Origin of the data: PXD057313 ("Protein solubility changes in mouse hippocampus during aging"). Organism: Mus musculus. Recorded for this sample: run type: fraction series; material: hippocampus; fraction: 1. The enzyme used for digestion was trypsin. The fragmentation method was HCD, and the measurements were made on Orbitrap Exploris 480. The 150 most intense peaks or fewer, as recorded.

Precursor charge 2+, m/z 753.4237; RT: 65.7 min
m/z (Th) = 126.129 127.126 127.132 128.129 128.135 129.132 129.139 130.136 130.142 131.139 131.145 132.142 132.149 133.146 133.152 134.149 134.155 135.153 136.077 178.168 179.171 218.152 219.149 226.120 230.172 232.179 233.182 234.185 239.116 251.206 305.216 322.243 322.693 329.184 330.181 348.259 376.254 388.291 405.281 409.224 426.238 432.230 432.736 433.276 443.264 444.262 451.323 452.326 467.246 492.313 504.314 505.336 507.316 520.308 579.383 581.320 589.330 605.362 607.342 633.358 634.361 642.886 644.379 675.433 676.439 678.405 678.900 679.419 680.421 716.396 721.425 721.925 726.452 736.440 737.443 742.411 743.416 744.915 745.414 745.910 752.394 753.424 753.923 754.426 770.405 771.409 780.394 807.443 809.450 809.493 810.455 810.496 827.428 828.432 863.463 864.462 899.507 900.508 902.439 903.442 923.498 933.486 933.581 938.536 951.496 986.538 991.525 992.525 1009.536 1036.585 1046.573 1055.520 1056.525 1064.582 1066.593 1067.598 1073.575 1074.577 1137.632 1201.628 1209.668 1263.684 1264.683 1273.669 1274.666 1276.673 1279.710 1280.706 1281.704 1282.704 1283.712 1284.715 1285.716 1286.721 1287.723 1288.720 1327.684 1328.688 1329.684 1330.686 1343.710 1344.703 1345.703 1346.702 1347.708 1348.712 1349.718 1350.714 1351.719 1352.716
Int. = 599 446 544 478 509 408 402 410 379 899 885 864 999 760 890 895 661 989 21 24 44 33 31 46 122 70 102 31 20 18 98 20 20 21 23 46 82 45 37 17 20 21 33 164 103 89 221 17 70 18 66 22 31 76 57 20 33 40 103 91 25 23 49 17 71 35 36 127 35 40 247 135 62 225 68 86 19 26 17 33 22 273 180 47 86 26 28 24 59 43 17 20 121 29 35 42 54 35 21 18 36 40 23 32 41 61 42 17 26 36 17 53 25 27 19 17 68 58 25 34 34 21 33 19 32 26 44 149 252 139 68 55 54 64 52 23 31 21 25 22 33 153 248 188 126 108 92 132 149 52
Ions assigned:
tag reporter 126.129
tag reporter 127.126
tag reporter 127.132
tag reporter 128.129
tag reporter 128.135
tag reporter 129.132
tag reporter 129.139
tag reporter 130.136
tag reporter 130.142
tag reporter 131.139
tag reporter 131.145
tag reporter 132.142
tag reporter 132.149
tag reporter 133.146
tag reporter 133.152
tag reporter 134.149
tag reporter 134.155
tag reporter 135.153
tag ion 305.216
a1 348.259
b1 376.254
y1 451.323
y1 13C 452.326
b2 504.314
y2 579.383
a3 605.362
b3 633.358
b3 13C 634.361
b4-CH4SO 716.396
precursor-CH4SO++ 721.425
precursor-CH4SO++ 13C 721.925
y3 726.452
precursor-NH3++ 744.915
precursor-NH3++ 13C 745.414
a4 752.394
precursor++ 753.424
precursor++ 13C 753.923
precursor++ 13C2 754.426
b4 780.394
y4-CH4SO 809.493
y4-CH4SO 13C 810.496
b5-CH4SO 863.463
y5-CH4SO 938.536
b6-CH4SO 991.525
b6-CH4SO 13C 992.525
b6 1055.520
b6 13C 1056.525
y6-CH4SO 1066.593
y6-CH4SO 13C 1067.598
Leading candidate: (tmtpro)-AQEM(ox)FQK(tmtpro)
Certainty: good
Not ruled out: none
Modified residues: a TMTpro tag on the N-terminus, oxidation on M4 and a TMTpro tag on K7 | Elemental formula: C54[13C]14H110N12[15N]4O19S | Matched intensity: 71% | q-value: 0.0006 | Observed mass: 1504.833 Da | Residues the ladder does not order: none